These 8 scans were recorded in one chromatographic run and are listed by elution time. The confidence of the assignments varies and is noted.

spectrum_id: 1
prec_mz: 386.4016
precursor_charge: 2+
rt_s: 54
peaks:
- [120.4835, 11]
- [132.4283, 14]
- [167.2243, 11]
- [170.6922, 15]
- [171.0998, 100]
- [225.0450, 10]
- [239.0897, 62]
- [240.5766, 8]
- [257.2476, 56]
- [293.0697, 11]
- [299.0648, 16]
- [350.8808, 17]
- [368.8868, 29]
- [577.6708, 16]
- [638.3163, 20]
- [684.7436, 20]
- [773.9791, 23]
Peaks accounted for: none made
Likeliest peptide: no reliable match

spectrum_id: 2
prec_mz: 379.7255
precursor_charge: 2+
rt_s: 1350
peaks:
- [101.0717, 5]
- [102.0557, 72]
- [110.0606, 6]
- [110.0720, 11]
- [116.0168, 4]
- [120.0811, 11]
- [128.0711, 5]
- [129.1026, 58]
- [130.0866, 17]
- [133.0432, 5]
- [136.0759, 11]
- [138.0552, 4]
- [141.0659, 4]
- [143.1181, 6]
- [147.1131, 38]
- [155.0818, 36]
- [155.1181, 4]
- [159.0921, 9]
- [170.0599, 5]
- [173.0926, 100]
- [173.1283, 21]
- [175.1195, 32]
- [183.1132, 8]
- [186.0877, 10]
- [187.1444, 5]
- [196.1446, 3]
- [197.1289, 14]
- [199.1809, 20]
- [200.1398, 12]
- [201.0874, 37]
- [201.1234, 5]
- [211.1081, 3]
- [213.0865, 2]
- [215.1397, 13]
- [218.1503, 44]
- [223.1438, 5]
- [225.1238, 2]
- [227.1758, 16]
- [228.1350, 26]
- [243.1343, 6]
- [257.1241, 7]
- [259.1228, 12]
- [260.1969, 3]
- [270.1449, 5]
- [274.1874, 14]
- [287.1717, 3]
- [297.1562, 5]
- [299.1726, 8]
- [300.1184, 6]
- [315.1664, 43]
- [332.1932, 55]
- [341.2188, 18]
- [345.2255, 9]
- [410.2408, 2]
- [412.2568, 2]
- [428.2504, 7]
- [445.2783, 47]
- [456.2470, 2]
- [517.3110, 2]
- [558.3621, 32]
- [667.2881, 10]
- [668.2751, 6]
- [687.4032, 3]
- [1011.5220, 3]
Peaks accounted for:
y_1	147.1131
y_2	218.1503
y_3	332.1932
y_4	445.2783
y_4^2	223.1438
y_5	558.3621
y_6	687.4032
b_2	201.0874
y_1-H2O	129.1026
y_1-NH3	130.0866
y_2-H2O	200.1398
y_2-NH3	201.1234
y_3-NH3	315.1664
y_4-NH3	428.2504
a_2	173.0926
internal-NA	186.0877
internal-LI-CO	199.1809
internal-EL-CO	215.1397
internal-EL-H2O	225.1238
internal-LI	227.1758
internal-IN	228.1350
internal-EL	243.1343
internal-INA	299.1726
internal-LIN	341.2188
internal-LINA	412.2568
immonium E	102.0557
Likeliest peptide: AELINAK
Chance of being right: 50%
Competing matches: AEILNAK (confidence 50%)
The sequence fits with Ile and with Leu.

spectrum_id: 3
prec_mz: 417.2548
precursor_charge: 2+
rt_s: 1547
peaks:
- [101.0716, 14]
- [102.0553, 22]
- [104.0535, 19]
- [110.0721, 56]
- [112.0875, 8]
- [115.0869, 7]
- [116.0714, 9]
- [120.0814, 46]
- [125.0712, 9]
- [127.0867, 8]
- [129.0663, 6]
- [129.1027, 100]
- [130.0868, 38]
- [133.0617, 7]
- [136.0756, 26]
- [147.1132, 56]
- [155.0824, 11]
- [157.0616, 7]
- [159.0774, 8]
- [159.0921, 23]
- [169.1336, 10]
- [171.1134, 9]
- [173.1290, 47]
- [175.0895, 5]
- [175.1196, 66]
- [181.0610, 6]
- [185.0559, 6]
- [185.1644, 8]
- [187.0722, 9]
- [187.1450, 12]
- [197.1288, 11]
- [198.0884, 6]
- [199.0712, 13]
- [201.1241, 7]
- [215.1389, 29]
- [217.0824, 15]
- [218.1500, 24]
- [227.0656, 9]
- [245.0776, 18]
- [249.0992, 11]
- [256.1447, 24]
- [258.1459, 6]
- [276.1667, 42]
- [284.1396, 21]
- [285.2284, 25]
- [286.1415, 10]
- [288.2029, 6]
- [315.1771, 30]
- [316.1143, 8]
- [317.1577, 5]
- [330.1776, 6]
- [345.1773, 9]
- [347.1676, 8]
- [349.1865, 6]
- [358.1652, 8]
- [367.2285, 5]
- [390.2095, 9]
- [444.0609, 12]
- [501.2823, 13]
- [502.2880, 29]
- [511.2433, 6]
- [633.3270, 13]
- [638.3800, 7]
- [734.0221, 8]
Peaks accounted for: none made
Likeliest peptide: no peptide assigned

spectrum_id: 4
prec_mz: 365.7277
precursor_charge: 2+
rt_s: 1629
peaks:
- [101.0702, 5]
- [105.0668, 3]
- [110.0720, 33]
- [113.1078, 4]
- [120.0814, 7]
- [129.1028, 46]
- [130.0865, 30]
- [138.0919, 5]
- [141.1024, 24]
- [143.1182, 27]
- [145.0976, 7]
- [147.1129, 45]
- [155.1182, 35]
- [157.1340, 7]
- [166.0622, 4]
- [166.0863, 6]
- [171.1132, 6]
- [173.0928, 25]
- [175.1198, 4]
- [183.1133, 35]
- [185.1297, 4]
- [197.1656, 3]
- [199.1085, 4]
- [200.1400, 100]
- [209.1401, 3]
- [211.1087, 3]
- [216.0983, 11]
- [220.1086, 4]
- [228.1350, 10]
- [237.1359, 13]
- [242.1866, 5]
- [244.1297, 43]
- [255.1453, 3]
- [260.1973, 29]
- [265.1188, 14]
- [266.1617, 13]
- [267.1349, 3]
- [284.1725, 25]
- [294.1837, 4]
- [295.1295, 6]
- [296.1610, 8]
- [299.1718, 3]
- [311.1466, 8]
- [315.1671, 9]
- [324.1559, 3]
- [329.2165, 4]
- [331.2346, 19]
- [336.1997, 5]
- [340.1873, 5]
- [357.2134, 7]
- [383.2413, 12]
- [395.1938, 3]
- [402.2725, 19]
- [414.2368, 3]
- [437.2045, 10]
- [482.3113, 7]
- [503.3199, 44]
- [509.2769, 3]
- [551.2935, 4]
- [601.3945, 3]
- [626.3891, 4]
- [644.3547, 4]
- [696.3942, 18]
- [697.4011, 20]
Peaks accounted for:
y_1	147.1129
y_2	260.1973
y_3	331.2346
y_4	402.2725
y_5	503.3199
b_2	228.1350
y_1-H2O	129.1028
y_1-NH3	130.0865
y_2-H2O	242.1866
b_2-NH3	211.1087
a_2	200.1400
p-NH3^2	357.2134
internal-TAA	244.1297
Likeliest peptide: NITAALK
Chance of being right: 85%
Modified residues: none
Precursor error: +3.2 ppm
Protein: Methyl-accepting chemotaxis protein (HMPREF9195_00846, A0AA87NRC0)
Protein positions: 569-575

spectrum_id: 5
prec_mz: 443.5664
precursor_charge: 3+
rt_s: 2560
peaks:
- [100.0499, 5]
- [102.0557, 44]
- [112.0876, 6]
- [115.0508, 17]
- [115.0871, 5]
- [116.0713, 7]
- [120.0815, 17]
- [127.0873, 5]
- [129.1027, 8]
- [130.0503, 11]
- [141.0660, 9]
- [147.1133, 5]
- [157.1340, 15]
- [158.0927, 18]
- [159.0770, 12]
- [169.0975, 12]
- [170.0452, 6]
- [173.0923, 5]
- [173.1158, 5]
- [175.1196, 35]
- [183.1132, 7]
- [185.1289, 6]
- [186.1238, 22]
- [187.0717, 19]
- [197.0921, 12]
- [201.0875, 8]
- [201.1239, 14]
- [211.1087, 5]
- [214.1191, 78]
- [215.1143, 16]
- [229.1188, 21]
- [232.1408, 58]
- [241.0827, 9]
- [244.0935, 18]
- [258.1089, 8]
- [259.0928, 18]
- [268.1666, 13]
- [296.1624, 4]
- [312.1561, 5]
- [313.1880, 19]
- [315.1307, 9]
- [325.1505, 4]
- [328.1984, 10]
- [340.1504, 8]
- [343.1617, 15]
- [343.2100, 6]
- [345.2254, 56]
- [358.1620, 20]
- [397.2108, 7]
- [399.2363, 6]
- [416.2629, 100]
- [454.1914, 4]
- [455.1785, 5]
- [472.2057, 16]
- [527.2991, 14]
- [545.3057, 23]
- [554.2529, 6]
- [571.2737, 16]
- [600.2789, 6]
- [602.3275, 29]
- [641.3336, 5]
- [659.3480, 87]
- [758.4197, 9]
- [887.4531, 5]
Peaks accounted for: none made
Likeliest peptide: unknown

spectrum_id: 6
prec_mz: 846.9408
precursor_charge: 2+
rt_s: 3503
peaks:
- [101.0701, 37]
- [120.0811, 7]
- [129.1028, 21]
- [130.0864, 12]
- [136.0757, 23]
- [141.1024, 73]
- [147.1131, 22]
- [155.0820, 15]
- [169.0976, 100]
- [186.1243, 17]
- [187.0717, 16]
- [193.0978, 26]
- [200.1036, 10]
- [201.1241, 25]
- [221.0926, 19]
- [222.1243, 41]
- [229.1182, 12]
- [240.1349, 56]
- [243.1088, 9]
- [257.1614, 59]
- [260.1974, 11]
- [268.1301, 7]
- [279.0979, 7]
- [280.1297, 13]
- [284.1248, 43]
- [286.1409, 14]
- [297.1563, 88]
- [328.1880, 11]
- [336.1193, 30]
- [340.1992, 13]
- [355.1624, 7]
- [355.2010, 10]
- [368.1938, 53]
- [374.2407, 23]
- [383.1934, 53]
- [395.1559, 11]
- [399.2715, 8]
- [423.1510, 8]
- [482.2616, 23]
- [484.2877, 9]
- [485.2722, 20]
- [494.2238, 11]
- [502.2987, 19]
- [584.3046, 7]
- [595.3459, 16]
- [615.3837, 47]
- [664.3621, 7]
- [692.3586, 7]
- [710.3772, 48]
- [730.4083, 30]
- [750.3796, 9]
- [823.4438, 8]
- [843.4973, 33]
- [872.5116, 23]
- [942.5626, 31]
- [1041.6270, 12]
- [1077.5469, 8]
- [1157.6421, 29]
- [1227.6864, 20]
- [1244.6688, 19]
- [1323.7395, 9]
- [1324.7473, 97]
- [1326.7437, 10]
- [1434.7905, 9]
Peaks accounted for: none made
Likeliest peptide: unassigned
Seems to contain ions of: APAQPGEVVLDIQNLK, 2+, precursor 846.47. Ions: y_1 147.1131, b_2 169.0976, b_3 240.1349, y_2 260.1974, b_4 368.1938, y_3 374.2407, y_4 502.2987, y_5 615.3837, y_6 730.4083, b_8 750.3796, y_7 843.4973, y_8 942.5626, y_9 1041.6270, y_11 1227.6864, y_12 1324.7473

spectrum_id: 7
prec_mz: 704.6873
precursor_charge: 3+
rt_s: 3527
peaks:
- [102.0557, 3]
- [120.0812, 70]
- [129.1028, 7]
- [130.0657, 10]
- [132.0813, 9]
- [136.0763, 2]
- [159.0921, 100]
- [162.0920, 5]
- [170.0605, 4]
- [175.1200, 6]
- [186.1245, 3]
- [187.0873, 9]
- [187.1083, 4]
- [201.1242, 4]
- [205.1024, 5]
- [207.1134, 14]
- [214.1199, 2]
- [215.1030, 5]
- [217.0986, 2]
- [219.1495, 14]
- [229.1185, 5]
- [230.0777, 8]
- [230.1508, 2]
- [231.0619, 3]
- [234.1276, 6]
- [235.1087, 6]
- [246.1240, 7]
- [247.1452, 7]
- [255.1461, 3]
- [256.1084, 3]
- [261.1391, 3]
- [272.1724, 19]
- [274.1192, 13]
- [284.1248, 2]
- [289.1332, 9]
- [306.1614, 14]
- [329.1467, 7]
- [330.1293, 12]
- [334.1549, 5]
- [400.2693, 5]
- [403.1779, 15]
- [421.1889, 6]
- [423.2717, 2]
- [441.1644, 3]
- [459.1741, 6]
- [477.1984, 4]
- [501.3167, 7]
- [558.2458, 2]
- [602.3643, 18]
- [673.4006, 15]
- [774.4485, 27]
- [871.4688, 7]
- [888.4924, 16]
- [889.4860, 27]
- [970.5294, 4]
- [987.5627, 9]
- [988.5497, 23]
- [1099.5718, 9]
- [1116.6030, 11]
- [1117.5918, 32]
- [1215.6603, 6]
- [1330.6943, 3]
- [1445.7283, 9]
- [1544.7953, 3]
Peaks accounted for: none made
Likeliest peptide: unknown

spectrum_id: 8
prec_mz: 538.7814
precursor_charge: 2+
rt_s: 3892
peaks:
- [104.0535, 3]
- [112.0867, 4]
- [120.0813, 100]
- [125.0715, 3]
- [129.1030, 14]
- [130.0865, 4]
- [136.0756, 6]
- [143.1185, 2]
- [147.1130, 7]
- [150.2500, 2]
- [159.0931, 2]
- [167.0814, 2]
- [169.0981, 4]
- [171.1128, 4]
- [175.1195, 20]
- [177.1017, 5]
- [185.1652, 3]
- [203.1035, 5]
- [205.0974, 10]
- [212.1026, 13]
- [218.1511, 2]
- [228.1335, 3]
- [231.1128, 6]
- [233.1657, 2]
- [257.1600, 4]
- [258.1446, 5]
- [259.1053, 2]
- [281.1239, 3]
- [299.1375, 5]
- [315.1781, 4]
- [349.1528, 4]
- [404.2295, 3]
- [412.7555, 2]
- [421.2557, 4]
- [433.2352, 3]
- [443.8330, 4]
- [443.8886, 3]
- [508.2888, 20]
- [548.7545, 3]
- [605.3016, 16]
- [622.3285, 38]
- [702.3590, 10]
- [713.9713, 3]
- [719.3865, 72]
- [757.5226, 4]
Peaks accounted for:
y_1	175.1195
y_3	421.2557
y_4	508.2888
y_5	622.3285
y_6	719.3865
b_2	259.1053
y_2-NH3	257.1600
y_3-NH3	404.2295
y_5-NH3	605.3016
y_6-NH3	702.3590
a_2	231.1128
internal-PN	212.1026
internal-PNS-H2O	281.1239
internal-PNS	299.1375
internal-NSF	349.1528
immonium R-NH3	112.0867
immonium F	120.0813
Likeliest peptide: [-17.0265]-QFVPNSFVR
Chance of being right: 95%
Modified residues: cyclisation to pyroglutamate on the N-terminus
Precursor error: +2.9 ppm
Protein: Hemerythrin-like metal-binding domain-containing protein (HMPREF9195_00392, A0AA87NUE1)
Protein positions: 103-111

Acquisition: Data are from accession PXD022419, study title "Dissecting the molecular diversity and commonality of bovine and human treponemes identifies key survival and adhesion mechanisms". Experimental condition: material: cell pellet. The protease used was trypsin. The peptides were measured on Q Exactive.